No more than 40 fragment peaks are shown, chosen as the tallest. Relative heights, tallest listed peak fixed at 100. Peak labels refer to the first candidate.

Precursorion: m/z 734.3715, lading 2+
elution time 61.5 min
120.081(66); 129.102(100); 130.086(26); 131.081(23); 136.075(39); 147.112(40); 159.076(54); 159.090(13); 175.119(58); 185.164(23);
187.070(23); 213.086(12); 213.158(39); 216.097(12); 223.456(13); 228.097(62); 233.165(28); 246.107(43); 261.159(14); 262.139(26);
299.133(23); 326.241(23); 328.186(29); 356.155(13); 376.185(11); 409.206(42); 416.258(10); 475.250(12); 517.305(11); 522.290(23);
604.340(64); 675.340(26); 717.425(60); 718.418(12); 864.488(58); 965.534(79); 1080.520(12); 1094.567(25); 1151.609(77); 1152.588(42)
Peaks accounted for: y1 (175.12); y3 (416.26); y4 (517.31); y5 (604.34); y6 (717.43); y7 (864.49); y8 (965.53); y9 (1094.57); y10 (1151.61); b2 (159.08); b3 (246.11); y13-17^2 (675.34); b3-18 (228.10); b4-18 (299.13); b5-18 (356.16); a2 (131.08); internal GE (187.07); internal GSA (216.10); internal FL-28 (233.17); internal FL (261.16); F immonium (120.08)
Leading candidate: TGSAGETFLSTIQR [very strong, 99%]
Formula: C62H102N18O23 | Calculated mass: 1466.7365 Da | Matched intensity: 61% | Backbone bonds with an ion: 11 of 13 | Protein match: AP-4 complex accessory subunit Tepsin (Tepsin, Q3U3N6) | Observed mass: 1466.728 Da

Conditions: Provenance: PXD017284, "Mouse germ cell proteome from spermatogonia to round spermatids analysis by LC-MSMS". Species: Mus musculus. Sample conditions: material: male germ cells; fraction: fraction 3. Proteins were digested with trypsin. Spectra were recorded on Q Exactive HF using HCD fragmentation.